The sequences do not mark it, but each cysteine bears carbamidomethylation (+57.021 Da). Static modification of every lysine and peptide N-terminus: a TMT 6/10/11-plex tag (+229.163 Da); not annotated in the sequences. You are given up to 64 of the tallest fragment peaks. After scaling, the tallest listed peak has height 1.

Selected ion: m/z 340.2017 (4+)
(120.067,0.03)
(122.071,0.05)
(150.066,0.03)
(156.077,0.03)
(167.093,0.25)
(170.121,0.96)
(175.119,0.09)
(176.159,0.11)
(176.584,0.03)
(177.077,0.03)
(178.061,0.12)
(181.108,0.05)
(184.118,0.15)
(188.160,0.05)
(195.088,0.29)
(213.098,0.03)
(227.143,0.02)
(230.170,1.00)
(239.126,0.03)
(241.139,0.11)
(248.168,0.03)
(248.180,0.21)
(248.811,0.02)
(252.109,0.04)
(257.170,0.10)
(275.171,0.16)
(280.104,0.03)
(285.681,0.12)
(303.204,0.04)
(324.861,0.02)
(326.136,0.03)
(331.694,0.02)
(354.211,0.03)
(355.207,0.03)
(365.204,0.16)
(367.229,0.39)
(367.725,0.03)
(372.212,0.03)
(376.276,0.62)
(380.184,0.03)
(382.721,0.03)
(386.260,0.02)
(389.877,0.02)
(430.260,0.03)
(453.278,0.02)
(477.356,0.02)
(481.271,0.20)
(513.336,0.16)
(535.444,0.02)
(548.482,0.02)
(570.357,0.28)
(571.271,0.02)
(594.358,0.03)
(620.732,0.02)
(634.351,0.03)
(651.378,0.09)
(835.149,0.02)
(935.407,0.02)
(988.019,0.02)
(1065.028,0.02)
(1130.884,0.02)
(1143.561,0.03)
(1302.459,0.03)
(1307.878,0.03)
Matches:
1) HNLGHGHK [secure, 99%]
Mods: only the fixed ones
Formula: C54[13C]8H98N18[15N]2O14
Calculated mass: 1356.7780 Da
Precursor error: -0.3 ppm
Intensity explained: 50%
Bonds covered: 7 of 7
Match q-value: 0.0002
From protein: Kininogen-1 (KNG1, P01042)
Protein positions: 439-446
Stretches of unproven order: none
Peak labels:
(120.067,0.03) [unassigned]
(122.071,0.05) [unassigned]
(150.066,0.03) [unassigned]
(156.077,0.03) [unassigned]
(167.093,0.25) [unassigned]
(170.121,0.96) [unassigned]
(175.119,0.09) [unassigned]
(176.159,0.11) [unassigned]
(176.584,0.03) [unassigned]
(177.077,0.03) [unassigned]
(178.061,0.12) [unassigned]
(181.108,0.05) [unassigned]
(184.118,0.15) [b1^2+]
(188.160,0.05) [unassigned]
(195.088,0.29) [unassigned]
(213.098,0.03) [unassigned]
(227.143,0.02) [unassigned]
(230.170,1.00) [intact tag]
(239.126,0.03) [unassigned]
(241.139,0.11) [b2^2+]
(248.168,0.03) [unassigned]
(248.180,0.21) [unassigned]
(248.811,0.02) [unassigned]
(252.109,0.04) [int(GHG)]
(257.170,0.10) [y2^2+]
(275.171,0.16) [unassigned]
(280.104,0.03) [unassigned]
(285.681,0.12) [y3^2+]
(303.204,0.04) [unassigned]
(324.861,0.02) [unassigned]
(326.136,0.03) [unassigned]
(331.694,0.02) [unassigned]
(354.211,0.03) [y4^2+]
(355.207,0.03) [unassigned]
(365.204,0.16) [unassigned]
(367.229,0.39) [b1]
(367.725,0.03) [unassigned]
(372.212,0.03) [unassigned]
(376.276,0.62) [y1]
(380.184,0.03) [unassigned]
(382.721,0.03) [y5^2+]
(386.260,0.02) [unassigned]
(389.877,0.02) [unassigned]
(430.260,0.03) [unassigned]
(453.278,0.02) [a2]
(477.356,0.02) [unassigned]
(481.271,0.20) [b2]
(513.336,0.16) [y2]
(535.444,0.02) [unassigned]
(548.482,0.02) [unassigned]
(570.357,0.28) [y3]
(571.271,0.02) [unassigned]
(594.358,0.03) [b3]
(620.732,0.02) [unassigned]
(634.351,0.03) [b4-NH3]
(651.378,0.09) [b4]
(835.149,0.02) [unassigned]
(935.407,0.02) [unassigned]
(988.019,0.02) [unassigned]
(1065.028,0.02) [unassigned]
(1130.884,0.02) [unassigned]
(1143.561,0.03) [unassigned]
(1302.459,0.03) [unassigned]
(1307.878,0.03) [unassigned]

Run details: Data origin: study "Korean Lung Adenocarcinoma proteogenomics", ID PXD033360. organism=Homo sapiens. Sample conditions: material: lung tissue; clinical group: never-smoker lung adenocarcinoma without EGFR or ALK alteration; extract: tryptic peptides, high-pH reversed-phase fraction, global proteome; fraction: 1. Proteolysis was carried out with trypsin. Instrument used: Q Exactive. Fragmentation used: HCD.